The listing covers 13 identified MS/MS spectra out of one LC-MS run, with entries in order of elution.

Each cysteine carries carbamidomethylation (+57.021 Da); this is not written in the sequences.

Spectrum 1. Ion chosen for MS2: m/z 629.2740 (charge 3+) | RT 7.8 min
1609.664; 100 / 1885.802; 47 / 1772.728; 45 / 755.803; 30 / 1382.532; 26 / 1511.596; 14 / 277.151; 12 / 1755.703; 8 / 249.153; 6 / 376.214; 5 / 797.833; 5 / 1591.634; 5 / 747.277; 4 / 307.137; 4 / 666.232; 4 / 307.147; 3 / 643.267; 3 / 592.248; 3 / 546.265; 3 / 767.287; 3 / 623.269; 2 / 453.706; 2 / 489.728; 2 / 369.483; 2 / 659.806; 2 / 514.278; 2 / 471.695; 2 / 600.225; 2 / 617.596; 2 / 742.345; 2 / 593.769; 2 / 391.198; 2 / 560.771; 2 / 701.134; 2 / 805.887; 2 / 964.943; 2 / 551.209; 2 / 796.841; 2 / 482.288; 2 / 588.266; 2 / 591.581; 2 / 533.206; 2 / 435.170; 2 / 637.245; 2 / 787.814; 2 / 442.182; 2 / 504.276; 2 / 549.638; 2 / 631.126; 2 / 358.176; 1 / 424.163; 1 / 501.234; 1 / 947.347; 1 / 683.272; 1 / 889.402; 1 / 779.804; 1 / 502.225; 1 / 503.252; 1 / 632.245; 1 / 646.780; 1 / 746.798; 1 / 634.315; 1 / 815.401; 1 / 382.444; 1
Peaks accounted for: y2 +CK (307.147) | y4 +ED (551.209) | y5 +D (666.232) | y6 +T (767.287) | y11 (1382.532) | y12++ +Q (755.803) | y13 +V (1609.664) | y14 +Y (1772.728) | y14+++ (591.581) | b2 +IY (277.151) | b3 +V (376.214) | b4 +Q (504.276) | y4-H2O (533.206) | y11-NH3++ (683.272) | y12-H2O++ (746.798) | y12-NH3++ (747.277) | y13-H2O (1591.634) | y13-NH3++ (796.841) | y14-NH3 (1755.703) | b8-NH3++ (501.234) | b11-NH3++ (659.806) | a2 (249.153) | p-H2O+++ (623.269) | p (1885.802)
Candidates, best first:
* IYVQERNDTTDEDCK	99%
PTMs: only the fixed ones
Molecular formula: C76H120N22O32S
Bonds covered: 8 of 14
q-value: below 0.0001

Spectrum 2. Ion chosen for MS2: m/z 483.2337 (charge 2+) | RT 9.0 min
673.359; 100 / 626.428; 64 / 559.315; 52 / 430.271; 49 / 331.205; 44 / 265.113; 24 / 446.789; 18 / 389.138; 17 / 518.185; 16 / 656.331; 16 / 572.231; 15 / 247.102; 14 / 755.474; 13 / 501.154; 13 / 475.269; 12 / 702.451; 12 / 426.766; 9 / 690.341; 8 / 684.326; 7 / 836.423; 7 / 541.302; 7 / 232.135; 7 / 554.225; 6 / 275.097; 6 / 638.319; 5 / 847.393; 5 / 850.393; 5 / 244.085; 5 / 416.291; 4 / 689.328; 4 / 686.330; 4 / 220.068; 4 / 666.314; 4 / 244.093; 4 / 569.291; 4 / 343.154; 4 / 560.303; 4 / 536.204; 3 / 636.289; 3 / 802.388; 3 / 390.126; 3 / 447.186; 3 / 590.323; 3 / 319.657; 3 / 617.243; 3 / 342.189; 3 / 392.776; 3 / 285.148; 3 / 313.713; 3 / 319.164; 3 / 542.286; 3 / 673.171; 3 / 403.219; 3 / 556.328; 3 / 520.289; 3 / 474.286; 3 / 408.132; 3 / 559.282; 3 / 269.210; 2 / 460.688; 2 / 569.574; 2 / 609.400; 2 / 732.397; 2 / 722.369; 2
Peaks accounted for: y2 +GR (232.135) | y3 +V (331.205) | y4 +V (430.271) | y5 +E (559.315) | y6 +N (673.359) | y7 +Y (836.423) | b4 (536.204) | y5-H2O (541.302) | y5-NH3 (542.286) | y6-NH3 (656.331) | b2-H2O (275.097) | b3-H2O (389.138) | b3-NH3 (390.126) | b4-H2O (518.185) | b5-H2O (617.243) | a2 (265.113) | int NE (244.093)
Candidates, best first:
* EYNEVVGR	99%
PTMs: none
Molecular formula: C41H64N12O15
Bonds covered: 6 of 7
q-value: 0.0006

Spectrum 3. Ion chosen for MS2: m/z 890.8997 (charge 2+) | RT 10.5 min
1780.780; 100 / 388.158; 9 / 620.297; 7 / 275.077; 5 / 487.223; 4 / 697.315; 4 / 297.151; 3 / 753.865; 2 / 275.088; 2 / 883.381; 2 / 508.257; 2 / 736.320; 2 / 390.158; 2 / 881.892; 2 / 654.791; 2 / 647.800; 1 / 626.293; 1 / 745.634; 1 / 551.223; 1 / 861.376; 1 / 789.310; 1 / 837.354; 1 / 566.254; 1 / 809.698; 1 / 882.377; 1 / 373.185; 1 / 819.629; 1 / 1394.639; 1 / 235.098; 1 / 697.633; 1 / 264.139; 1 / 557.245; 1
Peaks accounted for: y5 (620.297) | y8++ +THD (487.223) | y10++ +TG (566.254) | y12++ +VY (697.315) | y13++ +I (753.865) | b2 +NC (275.077) | b3 +I (388.158) | y10-H2O++ (557.245) | p-H2O++ (881.892) | p-NH3++ (882.377) | p (1780.780)
Candidates, best first:
* NCIVYTGTHDNETTR	90%
PTMs: only the fixed ones
Molecular formula: C72H113N23O28S
Bonds covered: 5 of 14
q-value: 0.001

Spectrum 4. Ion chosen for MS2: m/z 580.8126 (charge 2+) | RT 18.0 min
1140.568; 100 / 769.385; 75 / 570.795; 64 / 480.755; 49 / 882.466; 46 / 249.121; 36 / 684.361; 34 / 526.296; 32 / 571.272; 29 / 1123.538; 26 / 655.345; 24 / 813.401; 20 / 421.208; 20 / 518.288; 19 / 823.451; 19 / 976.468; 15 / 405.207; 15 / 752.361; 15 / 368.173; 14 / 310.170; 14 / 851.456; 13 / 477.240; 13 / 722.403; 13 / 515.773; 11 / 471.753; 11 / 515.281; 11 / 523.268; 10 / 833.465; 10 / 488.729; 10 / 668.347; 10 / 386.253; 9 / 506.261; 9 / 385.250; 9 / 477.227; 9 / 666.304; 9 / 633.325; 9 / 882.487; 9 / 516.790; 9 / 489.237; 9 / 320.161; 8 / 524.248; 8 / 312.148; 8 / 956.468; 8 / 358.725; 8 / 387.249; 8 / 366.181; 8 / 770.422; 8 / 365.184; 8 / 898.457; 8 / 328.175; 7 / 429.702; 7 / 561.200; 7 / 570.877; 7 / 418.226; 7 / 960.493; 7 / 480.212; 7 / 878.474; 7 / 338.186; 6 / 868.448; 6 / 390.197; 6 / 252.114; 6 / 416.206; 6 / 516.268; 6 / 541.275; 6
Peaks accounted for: y2 +YK (310.170) | y6 (722.403) | y7 +T (823.451) | y8 +H (960.493) | y8++ (480.755) | b3 +TVH (338.186) | b8 (851.456) | y3-H2O (421.208) | y8-H2O++ (471.753)
Candidates, best first:
* TVHTGLLEYK	90%
PTMs: none
Molecular formula: C53H85N13O16
Bonds covered: 4 of 9
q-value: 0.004

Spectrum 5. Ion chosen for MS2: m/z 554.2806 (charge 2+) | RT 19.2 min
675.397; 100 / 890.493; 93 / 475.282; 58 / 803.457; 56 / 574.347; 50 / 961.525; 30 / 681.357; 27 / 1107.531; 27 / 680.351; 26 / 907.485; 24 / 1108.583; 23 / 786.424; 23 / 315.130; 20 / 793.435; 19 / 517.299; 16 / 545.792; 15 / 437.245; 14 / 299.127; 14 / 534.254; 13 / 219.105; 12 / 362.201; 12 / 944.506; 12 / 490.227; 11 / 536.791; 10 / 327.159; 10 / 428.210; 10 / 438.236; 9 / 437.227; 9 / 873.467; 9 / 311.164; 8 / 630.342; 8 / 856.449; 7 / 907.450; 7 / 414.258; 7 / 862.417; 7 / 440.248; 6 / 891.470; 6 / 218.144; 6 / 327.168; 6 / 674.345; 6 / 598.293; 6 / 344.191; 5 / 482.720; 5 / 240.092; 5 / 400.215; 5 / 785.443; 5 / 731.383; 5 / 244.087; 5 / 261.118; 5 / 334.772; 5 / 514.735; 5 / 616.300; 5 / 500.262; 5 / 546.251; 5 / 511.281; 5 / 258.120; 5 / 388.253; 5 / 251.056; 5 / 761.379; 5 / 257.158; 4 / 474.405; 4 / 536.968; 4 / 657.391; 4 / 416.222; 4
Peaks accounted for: y3 +IQK (388.253) | y4 +E (517.299) | y5 +Y (680.351) | y6 +L (793.435) | y7 +N (907.485) | b3 +AEN (315.130) | b4 +L (428.210) | y2-H2O (257.158) | y4-NH3 (500.262) | a4 (400.215)
Candidates, best first:
* AENLYEIQK	90%
PTMs: none
Molecular formula: C49H78N12O17
Bonds covered: 5 of 8
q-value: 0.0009
Likely also present: FASQTVLGSAK [z=2] - y4 (362.201) | y5 (475.282) | y6 (574.347) | y7 (675.397) | y8 (803.457) | y9 (890.493) | y10 (961.525)

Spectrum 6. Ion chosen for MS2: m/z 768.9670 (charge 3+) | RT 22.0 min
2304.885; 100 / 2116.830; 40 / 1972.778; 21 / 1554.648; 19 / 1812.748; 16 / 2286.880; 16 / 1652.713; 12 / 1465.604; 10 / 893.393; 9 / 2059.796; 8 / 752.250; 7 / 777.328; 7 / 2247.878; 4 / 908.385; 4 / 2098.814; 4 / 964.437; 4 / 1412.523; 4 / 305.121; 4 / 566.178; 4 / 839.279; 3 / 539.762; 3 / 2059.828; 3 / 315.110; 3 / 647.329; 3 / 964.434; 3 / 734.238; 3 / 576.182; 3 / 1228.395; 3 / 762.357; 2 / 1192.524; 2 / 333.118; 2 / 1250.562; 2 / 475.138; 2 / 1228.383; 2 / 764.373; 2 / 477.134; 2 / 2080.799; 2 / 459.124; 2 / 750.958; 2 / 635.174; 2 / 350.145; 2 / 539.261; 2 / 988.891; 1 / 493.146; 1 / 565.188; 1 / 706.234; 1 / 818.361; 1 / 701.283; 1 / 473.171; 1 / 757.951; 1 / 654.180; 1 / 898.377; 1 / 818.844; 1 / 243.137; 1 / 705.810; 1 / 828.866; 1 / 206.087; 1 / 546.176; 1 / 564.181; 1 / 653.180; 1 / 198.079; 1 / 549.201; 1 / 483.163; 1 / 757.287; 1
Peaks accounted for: y5 (647.329) | y6 +D (762.357) | y7 +M (893.393) | y8 +A (964.437) | y9++ +I (539.261) | y14++ (777.328) | y15 +V (1652.713) | y16 +C (1812.748) | y17 +C (1972.778) | y18 +S (2059.828) | y19 +G (2116.830) | y20 +M (2247.878) | b4 (333.118) | b5 +C (493.146) | b6 +C (653.180) | b7 +V (752.250) | b8 +S (839.279) | b12 (1228.383) | y15-NH3++ (818.361) | y16-NH3++ (898.377) | y19-H2O (2098.814) | b4-H2O (315.110) | b5-H2O (475.138) | b6-H2O (635.174) | b7-H2O (734.238) | p (2304.885)
Candidates, best first:
* GMGSCCVSGCGDIAMDEENKK	99%
PTMs: only the fixed ones
Molecular formula: C87H145N27O36S5
Bonds covered: 13 of 20
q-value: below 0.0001

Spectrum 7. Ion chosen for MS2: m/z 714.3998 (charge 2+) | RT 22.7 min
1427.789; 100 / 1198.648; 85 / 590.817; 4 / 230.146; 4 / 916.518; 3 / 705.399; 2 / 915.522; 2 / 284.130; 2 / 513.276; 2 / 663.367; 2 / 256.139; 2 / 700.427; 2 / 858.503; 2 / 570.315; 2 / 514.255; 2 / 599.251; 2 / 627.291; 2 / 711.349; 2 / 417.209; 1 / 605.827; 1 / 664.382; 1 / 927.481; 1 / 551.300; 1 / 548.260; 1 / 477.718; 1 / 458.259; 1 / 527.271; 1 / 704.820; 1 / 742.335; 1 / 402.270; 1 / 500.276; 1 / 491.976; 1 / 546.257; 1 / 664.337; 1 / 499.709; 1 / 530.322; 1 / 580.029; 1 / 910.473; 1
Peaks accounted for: y4 (402.270) | y7 +QAV (700.427) | y9 +TG (858.503) | y10 +G (915.522) | y10++ (458.259) | y11++ +W (551.300) | y12 +P (1198.648) | b2 +TK (230.146) | b4 +PW (513.276) | b5 +G (570.315) | b9 (927.481) | b12++ +VLA (605.827) | y12-H2O++ (590.817) | b7-NH3 (711.349) | p-H2O++ (705.399) | p (1427.789)
Candidates, best first:
* TKPWGTGQAVLAAK	99%
PTMs: none
Molecular formula: C65H106N18O18
Bonds covered: 8 of 13
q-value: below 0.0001

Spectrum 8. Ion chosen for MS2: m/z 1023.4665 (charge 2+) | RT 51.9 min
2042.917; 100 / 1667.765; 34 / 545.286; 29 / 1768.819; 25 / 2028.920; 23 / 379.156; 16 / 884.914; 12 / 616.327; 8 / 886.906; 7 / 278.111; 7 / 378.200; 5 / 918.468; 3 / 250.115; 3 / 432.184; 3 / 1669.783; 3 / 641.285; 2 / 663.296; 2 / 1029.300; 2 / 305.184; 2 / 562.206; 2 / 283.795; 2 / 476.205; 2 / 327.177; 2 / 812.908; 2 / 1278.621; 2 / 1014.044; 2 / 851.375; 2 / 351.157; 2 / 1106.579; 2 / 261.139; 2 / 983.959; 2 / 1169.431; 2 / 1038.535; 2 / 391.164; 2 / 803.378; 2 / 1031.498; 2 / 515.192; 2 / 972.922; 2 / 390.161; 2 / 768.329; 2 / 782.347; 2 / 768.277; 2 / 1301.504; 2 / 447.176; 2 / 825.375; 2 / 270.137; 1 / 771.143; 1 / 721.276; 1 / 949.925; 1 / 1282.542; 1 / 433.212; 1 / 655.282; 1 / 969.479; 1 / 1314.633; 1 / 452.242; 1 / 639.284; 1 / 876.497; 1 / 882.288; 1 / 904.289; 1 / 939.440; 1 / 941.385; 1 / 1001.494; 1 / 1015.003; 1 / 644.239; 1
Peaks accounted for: y5 (545.286) | y6 +A (616.327) | y8 +FL (876.497) | y10 +ET (1106.579) | y12 +GD (1278.621) | y15 +PYE (1667.765) | y16 +T (1768.819) | y16++ (884.914) | b2 +NY (278.111) | b3 +T (379.156) | b4 +P (476.205) | b5 +Y (639.284) | b6 +E (768.329) | y15-H2O++ (825.375) | a2 (250.115) | int PYE (390.161)
Candidates, best first:
* NYTPYEGDETFLAPATEK	99%
PTMs: none
Molecular formula: C92H132N20O33
Bonds covered: 9 of 17
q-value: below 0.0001

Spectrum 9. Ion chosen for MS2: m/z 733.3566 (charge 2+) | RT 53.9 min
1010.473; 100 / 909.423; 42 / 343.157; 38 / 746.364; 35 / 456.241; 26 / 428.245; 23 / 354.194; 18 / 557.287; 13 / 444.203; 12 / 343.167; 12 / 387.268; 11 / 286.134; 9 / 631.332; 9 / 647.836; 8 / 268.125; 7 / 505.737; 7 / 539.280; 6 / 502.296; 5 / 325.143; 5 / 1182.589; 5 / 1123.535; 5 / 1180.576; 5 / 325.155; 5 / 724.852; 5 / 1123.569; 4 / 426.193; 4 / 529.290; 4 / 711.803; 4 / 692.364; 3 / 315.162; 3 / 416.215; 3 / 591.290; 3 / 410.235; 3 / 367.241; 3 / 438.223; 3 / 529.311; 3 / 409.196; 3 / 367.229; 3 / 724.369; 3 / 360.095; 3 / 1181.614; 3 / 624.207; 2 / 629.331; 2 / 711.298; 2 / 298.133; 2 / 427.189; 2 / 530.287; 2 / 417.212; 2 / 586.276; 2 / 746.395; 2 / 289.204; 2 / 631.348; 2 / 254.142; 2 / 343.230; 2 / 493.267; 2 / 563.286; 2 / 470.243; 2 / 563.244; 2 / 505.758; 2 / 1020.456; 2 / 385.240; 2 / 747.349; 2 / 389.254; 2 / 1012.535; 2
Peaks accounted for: y3 +VLR (387.268) | y4 +D (502.296) | y5 +E (631.332) | y6 +D (746.364) | y7 +Y (909.423) | y8 +T (1010.473) | y8++ (505.737) | y9 +I (1123.569) | y10 +G (1180.576) | b3 +GDL (286.134) | b4 +G (343.157) | b5 +I (456.241) | b6 +T (557.287) | b3-H2O (268.125) | b4-H2O (325.143) | b6-H2O (539.280) | a4 (315.162) | a5 (428.245) | a6 (529.290) | p-NH3++ (724.852) | int LGIT (385.240)
Candidates, best first:
* GDLGITYDEDVLR	99%
PTMs: none
Molecular formula: C63H100N16O24
Bonds covered: 8 of 12
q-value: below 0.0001

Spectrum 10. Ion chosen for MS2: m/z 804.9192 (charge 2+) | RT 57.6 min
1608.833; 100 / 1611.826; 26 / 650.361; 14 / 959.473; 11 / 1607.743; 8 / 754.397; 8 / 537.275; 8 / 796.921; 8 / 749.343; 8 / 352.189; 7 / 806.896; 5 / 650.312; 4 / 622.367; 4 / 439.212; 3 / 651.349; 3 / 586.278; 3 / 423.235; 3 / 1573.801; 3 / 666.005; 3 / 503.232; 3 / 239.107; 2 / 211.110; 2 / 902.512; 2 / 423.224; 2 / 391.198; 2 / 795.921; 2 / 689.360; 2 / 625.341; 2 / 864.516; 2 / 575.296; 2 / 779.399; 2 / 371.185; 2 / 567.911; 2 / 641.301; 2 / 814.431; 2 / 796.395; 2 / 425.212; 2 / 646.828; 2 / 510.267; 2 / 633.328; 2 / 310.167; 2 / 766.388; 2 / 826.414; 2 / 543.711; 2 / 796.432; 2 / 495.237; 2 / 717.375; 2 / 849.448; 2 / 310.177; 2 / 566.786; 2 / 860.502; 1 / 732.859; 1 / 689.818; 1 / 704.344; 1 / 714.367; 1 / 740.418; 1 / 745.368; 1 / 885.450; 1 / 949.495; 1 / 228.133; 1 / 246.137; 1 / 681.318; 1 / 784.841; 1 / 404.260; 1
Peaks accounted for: y3 +EFK (423.224) | y4 +Y (586.278) | y5 +Y (749.343) | y7 +PL (959.473) | y12++ (754.397) | b4 (423.235) | b5 +N (537.275) | b6 +L (650.361) | b8 +PL (860.502) | b6-NH3 (633.328) | a6 (622.367) | p-H2O++ (795.921) | p (1608.833)
Candidates, best first:
* THLANLPLYYEFK	99%
PTMs: none
Molecular formula: C78H113N17O20
Bonds covered: 7 of 12
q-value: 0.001

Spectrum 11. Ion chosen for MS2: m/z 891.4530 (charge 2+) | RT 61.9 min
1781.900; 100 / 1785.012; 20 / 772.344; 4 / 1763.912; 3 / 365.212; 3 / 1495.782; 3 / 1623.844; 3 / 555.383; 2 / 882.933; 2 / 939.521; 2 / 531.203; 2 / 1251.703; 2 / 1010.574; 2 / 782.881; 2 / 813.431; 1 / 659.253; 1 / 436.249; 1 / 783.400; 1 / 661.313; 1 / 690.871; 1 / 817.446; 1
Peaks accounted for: y3 +FAK (365.212) | y4 +A (436.249) | y8 (939.521) | y9 +A (1010.574) | y11 +QL (1251.703) | y12++ +E (690.871) | y14 +EN (1623.844) | b5 (531.203) | b6 +Q (659.253) | b7 +L (772.344) | b14++ (782.881) | p-NH3++ (882.933) | p (1781.900)
Candidates, best first:
* GTENEQLAKDFLAFAK	99%
PTMs: none
Molecular formula: C80H124N20O26
Bonds covered: 9 of 15
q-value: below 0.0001

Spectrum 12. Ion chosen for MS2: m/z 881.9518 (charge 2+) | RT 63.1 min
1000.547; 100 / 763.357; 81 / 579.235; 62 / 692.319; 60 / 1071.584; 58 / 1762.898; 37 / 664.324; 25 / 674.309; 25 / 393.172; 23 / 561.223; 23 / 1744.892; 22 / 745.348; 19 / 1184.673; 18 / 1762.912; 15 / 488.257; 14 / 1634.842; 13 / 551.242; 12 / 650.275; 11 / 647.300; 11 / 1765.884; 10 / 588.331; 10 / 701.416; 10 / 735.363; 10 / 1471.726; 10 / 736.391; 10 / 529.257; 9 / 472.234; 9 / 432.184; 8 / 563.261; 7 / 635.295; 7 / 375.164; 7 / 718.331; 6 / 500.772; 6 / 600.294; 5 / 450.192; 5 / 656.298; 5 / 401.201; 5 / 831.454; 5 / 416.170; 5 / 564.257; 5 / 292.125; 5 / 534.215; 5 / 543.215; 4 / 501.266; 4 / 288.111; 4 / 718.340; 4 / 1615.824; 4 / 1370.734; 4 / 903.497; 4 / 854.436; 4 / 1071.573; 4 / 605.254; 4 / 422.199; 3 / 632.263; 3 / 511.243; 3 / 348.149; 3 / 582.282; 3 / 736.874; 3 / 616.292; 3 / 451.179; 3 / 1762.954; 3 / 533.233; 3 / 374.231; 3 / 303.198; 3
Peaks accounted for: y3 +GVK (303.198) | y4 +A (374.231) | y6 +VD (588.331) | y7 +L (701.416) | y9 +AM (903.497) | y10 +P (1000.547) | y10++ (500.772) | y11 +A (1071.584) | y12 +I (1184.673) | y14 +GE (1370.734) | y15++ +T (736.391) | y16 +Y (1634.842) | b3 +GAY (292.125) | b4 +T (393.172) | b5 +G (450.192) | b6 +E (579.235) | b7 +I (692.319) | b8 +A (763.357) | y5-NH3 (472.234) | b4-H2O (375.164) | b5-H2O (432.184) | b6-H2O (561.223) | b7-H2O (674.309) | b8-H2O (745.348) | a5 (422.199) | a6 (551.242) | a7 (664.324) | a8 (735.363) | p (1762.898) | int TGEI (401.201) | int YTGE (451.179)
Candidates, best first:
* GAYTGEIAPAMLVDAGVK	99%
PTMs: none
Molecular formula: C78H127N19O25S
Bonds covered: 12 of 17
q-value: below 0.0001

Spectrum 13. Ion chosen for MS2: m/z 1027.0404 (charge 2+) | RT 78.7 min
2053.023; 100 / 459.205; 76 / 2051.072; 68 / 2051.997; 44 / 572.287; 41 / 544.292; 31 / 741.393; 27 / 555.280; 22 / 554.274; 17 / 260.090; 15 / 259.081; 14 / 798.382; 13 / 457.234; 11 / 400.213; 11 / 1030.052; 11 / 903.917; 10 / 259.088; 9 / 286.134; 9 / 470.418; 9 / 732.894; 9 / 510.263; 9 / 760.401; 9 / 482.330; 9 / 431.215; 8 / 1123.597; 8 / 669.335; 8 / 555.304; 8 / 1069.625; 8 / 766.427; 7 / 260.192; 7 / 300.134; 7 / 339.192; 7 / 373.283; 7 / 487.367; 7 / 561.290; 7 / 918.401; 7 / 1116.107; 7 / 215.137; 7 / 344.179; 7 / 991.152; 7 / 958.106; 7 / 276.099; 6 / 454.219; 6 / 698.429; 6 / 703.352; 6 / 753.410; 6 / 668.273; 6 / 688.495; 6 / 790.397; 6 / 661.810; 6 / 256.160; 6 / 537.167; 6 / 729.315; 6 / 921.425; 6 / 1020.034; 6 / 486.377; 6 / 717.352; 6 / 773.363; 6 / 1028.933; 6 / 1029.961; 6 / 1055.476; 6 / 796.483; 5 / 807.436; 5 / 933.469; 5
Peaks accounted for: y2 +IK (260.192) | y3 +I (373.283) | y9 (1069.625) | y13++ (741.393) | b4 (459.205) | b5 +I (572.287) | b6 +P (669.335) | b7 +E (798.382) | b5-H2O (554.274) | a5 (544.292)
Candidates, best first:
* TVEEIPEDAGYYSLIIIK	90%
PTMs: none
Molecular formula: C95H149N19O31
Bonds covered: 7 of 17
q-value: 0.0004

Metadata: Digestion: trypsin.